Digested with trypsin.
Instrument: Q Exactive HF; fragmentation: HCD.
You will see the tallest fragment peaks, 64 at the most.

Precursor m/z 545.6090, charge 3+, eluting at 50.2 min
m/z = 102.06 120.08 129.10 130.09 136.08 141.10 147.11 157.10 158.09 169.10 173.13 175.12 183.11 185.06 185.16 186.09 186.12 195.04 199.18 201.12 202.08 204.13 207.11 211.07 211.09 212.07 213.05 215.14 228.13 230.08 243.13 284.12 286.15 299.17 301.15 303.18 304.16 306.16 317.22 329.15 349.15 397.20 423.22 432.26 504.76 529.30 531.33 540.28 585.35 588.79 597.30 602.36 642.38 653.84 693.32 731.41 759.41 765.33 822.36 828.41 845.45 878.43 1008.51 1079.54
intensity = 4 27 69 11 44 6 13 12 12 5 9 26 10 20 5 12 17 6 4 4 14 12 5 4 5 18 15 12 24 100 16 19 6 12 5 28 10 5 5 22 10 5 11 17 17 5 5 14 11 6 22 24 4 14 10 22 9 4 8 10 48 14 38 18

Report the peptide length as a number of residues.
Residue count: 14.

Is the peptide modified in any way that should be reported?
No modification to report.

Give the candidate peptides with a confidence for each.
DNVLNAYNEAVKER
Match confidence: 99%

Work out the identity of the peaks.
102.06: imm E; 136.08: imm Y; 158.09: y1-17; 175.12: y1; 186.09: int NA; 202.08: a2; 212.07: b2-18; 213.05: b2-17; 228.13: int LN; 230.08: b2; 286.15: y2-18; 299.17: int LNA; 301.15: a3; 304.16: y2; 329.15: b3; 349.15: int NAY; 423.22: y7^2; 432.26: y3; 504.76: y8^2; 531.33: y4; 540.28: y9^2; 588.79: y10-17^2; 597.30: y10^2; 602.36: y5; 653.84: y11^2; 731.41: y6; 828.41: y7-17; 845.45: y7; 1008.51: y8; 1079.54: y9

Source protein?
S-adenosylmethionine:tRNA ribosyltransferase-isomerase (queA, Q183N9), residues 315 to 328.